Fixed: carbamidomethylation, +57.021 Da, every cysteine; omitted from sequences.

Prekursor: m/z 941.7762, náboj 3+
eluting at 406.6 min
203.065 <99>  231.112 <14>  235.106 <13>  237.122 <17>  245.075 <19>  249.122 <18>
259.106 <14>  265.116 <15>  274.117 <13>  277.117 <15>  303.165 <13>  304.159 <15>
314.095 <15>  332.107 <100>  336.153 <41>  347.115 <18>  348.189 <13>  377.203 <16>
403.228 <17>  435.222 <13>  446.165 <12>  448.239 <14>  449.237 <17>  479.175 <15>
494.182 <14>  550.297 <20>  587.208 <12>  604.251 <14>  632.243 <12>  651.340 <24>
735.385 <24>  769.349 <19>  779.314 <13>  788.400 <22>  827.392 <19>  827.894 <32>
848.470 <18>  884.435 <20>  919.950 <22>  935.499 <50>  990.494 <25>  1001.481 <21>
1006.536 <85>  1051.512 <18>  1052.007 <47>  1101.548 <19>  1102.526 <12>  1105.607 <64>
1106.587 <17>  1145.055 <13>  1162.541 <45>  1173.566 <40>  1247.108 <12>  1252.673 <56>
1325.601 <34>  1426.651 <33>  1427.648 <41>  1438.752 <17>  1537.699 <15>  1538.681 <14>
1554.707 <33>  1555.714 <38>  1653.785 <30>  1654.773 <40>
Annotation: 304.159: y2, 403.228: y3, 550.297: y4, 651.340: y5, 788.400: y6, 990.494: y8, 1162.541: y10, 1325.601: y11, 1426.651: y12, 1554.707: y13, 1653.785: y14, 827.392: y14(2+), 1051.512: y18(2+), 203.065: b2, 332.107: b3, 479.175: b4, 769.349: y13-17(2+), 314.095: b3-18, 336.153: int. TYA, 348.189: int. YAI, 435.222: int. VTYA, 449.237: int. TYAI, 827.894: y14(2+)+i, 1427.648: y12+i, 1555.714: y13+i
Peptide: SDEFGSVTYAIVQTYGDTTHTFVER
Probability: 99%
Formula: C125H183N31O44; Calculated mass: 2822.3035 Da; Precursor error: +1.2 ppm; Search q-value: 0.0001; Source protein: 4-hydroxyphenylpyruvate dioxygenase (TRIADDRAFT_64341, B3SAN2); Location: 146-170; Residues the ladder does not order: S1-D2, G5-V7, T8-I11, G16-D17, E24-R25
Looks chimeric with: LGDCWFVASLSSLATEK, 2+, precursor 942.46. Ions: 377.203: y3, 446.165: b4, 448.239: y4, 632.243: b5, 735.385: y7, 779.314: b6, 848.470: y8, 935.499: y9, 1006.536: y10, 1105.607: y11, 1252.673: y12, 1438.752: y13

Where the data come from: Species: Trichoplax sp. H2. Digestion of the proteins employed trypsin. Note that the data were acquired on Q Exactive with HCD fragmentation.